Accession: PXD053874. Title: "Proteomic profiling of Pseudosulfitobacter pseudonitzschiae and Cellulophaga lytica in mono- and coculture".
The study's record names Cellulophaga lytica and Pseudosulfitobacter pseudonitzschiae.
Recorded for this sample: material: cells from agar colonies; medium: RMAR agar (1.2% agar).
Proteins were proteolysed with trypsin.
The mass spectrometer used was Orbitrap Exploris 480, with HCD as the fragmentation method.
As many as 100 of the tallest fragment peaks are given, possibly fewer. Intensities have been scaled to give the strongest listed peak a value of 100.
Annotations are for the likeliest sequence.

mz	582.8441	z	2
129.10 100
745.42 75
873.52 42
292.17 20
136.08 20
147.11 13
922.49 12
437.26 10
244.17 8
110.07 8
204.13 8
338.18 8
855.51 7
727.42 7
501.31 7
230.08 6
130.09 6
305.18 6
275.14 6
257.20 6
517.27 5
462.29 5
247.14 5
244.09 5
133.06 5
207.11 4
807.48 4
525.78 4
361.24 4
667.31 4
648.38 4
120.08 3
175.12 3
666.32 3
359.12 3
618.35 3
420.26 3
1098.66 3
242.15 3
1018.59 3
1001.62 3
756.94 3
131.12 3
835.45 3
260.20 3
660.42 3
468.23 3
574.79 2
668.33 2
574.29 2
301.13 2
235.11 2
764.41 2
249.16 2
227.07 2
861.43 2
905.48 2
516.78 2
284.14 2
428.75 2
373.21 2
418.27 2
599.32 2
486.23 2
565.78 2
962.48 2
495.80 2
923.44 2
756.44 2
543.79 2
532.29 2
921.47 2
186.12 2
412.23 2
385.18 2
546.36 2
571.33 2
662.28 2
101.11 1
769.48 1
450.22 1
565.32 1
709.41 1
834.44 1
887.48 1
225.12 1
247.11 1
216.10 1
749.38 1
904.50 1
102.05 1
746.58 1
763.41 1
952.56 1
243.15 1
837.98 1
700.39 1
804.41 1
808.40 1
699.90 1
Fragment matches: 101.11 is imm. K, 129.10 is y(1)-H2O, 130.09 is y(1)-NH3, 136.08 is imm. Y, 147.11 is y(1), 257.20 is int. KK, 260.20 is y(2), 275.14 is b(2)-NH3, 284.14 is int. PW, 292.17 is b(2), 361.24 is y(3), 373.21 is y(6)++, 385.18 is int. PWT, 412.23 is int. KPW, 420.26 is b(3), 428.75 is y(7)-NH3++, 437.26 is y(7)++, 462.29 is y(4), 486.23 is int. PWTT, 501.31 is y(8)++, 599.32 is int. PWTTL, 648.38 is y(5), 727.42 is y(6)-H2O, 745.42 is y(6), 855.51 is y(7)-H2O, 873.52 is y(7), 887.48 is b(7)-H2O, 905.48 is b(7), 1001.62 is y(8), 1018.59 is b(8)
Interpretation: YKKPWTTLK (prob. 0.99)
Chemical formula: C57H89N13O13 | Calculated mass: 1163.6703 Da | Error: +2.9 ppm | Explained intensity: 64% | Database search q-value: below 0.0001 | Protein match: Type I phosphodiesterase/nucleotide pyrophosphatase (Celly_2080, F0REC6) | Residues: 231-239 | Neutral mass: 1163.674 Da
Probably mixed in: DQDFNKITGK (2+), giving 204.13 is y(2), 244.09 is b(2), 305.18 is y(3), 359.12 is b(3), 418.27 is y(4), 546.36 is y(5)